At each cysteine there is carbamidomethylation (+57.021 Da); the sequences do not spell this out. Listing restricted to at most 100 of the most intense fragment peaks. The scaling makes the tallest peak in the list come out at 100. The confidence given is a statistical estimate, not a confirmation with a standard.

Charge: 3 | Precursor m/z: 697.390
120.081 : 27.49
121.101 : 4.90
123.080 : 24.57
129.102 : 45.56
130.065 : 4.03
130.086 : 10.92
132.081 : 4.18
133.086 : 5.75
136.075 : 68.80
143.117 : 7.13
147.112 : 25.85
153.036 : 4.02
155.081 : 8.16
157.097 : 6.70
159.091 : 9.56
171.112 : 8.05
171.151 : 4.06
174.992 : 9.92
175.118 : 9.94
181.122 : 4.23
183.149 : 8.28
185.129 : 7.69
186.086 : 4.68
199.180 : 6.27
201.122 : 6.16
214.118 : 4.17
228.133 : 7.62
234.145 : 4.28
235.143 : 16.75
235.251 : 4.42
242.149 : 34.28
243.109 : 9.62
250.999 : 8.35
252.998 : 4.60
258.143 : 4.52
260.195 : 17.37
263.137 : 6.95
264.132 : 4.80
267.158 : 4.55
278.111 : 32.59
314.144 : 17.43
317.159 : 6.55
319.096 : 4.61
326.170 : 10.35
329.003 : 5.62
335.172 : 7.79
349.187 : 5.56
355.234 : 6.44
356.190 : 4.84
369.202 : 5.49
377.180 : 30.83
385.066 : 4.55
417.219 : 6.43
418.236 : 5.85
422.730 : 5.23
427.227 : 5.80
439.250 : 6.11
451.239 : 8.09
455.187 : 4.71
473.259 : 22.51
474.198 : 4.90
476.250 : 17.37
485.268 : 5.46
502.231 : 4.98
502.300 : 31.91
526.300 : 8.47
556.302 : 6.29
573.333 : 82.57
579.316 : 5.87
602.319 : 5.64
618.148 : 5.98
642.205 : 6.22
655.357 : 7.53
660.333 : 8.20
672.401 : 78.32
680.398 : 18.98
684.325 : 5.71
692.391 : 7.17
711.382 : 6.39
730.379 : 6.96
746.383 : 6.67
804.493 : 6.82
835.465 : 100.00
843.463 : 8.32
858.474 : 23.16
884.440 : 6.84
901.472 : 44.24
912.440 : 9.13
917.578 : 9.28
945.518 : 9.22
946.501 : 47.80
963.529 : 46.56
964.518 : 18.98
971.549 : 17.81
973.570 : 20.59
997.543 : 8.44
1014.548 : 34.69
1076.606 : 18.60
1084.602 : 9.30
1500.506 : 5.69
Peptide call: [+43.0058]-KYPIDLAGLLQYVANQLK
Reliability: 99%
Mods: carbamylation on the N-terminus; Elemental formula: C97H156N24O27; Matched intensity: 57%; Bond coverage: 12 of 17; Protein: THO complex subunit 2 (THOC2, Q8NI27); Location: 652-669; Protein's organism: Homo sapiens; Measured neutral mass: 2089.148 Da; Residues the ladder does not order: K1-Y2, P3-D5, L6-A7, N15-Q16
Fragment ions: 147.11 y1, 260.20 y2, 502.30 y4, 573.33 y5, 672.40 y6, 835.47 y7, 418.24 y7++, 963.53 y8, 1076.61 y9, 335.17 b2, 660.33 b5, 422.73 b7++, 901.47 b8, 451.24 b8++, 129.10 y1-H2O, 130.09 y1-NH3, 485.27 y4-NH3, 556.30 y5-NH3, 946.50 y8-NH3, 317.16 b2-H2O, 884.44 b8-NH3, 143.12 int(GL-CO), 171.11 int(GL), 185.13 int(LA), 186.09 int(AN), 235.14 int(YV-CO), 242.15 int(LQ), 243.11 int(NQ), 263.14 int(YV), 314.14 int(ANQ), 326.17 int(PID), 355.23 int(LLQ), 356.19 int(NQL), 427.23 int(ANQL), 136.08 Imm-Y

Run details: This one is from Homo sapiens. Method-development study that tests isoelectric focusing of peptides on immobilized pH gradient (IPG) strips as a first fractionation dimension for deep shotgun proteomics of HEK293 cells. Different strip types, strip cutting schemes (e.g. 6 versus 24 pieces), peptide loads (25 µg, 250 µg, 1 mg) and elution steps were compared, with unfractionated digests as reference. Recorded for this sample: run type: fraction series; strain: HEK293; material: cells; dose: 1 mg peptide; fraction: 04. enzyme=trypsin. Fragmentation type: HCD.